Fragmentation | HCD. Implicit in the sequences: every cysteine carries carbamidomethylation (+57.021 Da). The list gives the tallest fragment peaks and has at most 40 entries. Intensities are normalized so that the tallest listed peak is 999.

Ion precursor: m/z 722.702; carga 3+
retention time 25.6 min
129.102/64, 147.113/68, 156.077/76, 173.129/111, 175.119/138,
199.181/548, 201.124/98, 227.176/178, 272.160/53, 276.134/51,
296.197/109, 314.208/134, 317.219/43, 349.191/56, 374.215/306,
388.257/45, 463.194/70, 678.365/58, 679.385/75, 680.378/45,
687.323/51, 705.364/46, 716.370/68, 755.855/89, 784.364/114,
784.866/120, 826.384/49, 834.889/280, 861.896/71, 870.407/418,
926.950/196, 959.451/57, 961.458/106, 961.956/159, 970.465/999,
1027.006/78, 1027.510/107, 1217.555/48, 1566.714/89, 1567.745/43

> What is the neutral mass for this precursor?
From (m/z − 1.00728) × 3 we get 2165.084 Da.

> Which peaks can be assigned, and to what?
- 173.129: int IS-CO
- 175.119: y(1)
- 199.181: a(2)
- 201.124: int IS
- 227.176: b(2)
- 272.160: int SLA
- 296.197: b(3)-H2O
- 314.208: b(3)
- 374.215: y(3)
- 687.323: y(12) 2+
- 716.370: y(6)
- 755.855: y(13) 2+
- 784.364: y(14) 2+
- 784.866: y(14) 2+ M+1
- 834.889: y(15) 2+
- 861.896: y(16)-NH3 2+
- 870.407: y(16) 2+
- 926.950: y(17) 2+
- 959.451: y(9)
- 961.458: y(18)-H2O 2+
- 961.956: y(18)-NH3 2+
- 970.465: y(18) 2+
- 1027.006: y(19) 2+
- 1027.510: y(19) 2+ M+1

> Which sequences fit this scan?
LISLATGHREEGGENLDQAR
Estimated confidence: near certain

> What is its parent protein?
Annexin A6 (ANXA6, P08133), residues 501 to 520.

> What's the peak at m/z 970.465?
The annotation at m/z 970.465 is y(18) 2+, which stands for the last 18 residues (SLATGHREEGGENLDQAR), charge 2+.

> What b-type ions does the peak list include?
b2 and b3.